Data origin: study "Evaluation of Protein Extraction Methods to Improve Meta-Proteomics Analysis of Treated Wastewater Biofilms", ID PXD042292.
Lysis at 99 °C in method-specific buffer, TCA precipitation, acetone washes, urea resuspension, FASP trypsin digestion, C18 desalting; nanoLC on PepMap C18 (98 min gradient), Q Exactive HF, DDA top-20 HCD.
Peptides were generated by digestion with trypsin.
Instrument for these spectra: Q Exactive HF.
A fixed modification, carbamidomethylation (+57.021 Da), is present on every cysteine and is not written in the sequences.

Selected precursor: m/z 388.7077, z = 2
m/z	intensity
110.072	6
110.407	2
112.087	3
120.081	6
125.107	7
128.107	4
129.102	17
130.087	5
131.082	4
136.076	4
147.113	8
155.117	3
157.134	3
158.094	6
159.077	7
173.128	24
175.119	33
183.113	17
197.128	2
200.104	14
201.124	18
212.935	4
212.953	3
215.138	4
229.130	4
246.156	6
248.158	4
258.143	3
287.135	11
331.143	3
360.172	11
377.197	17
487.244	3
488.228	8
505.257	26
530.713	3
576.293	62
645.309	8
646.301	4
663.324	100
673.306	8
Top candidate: LSAQMAR (99%)
Molecular formula: C31H57N11O10S
Explained intensity: 80%
From protein: cAMP-activated global transcriptional regulator CRP (crp, P0ACK0)
Species: Escherichia coli
Order taken from the database: none
Fragment matches: imm R-NH3 at 112.087, int. SA-CO at 131.082, y1-NH3 at 158.094, int. SA at 159.077, a2 at 173.128, y1 at 175.119, b2-H2O at 183.113, int. AQ at 200.104, b2 at 201.124, y2-NH3 at 229.130, y2 at 246.156, int. SAQ at 287.135, int. AQM at 331.143, y3-NH3 at 360.172, y3 at 377.197, y4-H2O at 487.244, y4-NH3 at 488.228, y4 at 505.257, y5 at 576.293, y6-H2O at 645.309, y6-NH3 at 646.301, y6 at 663.324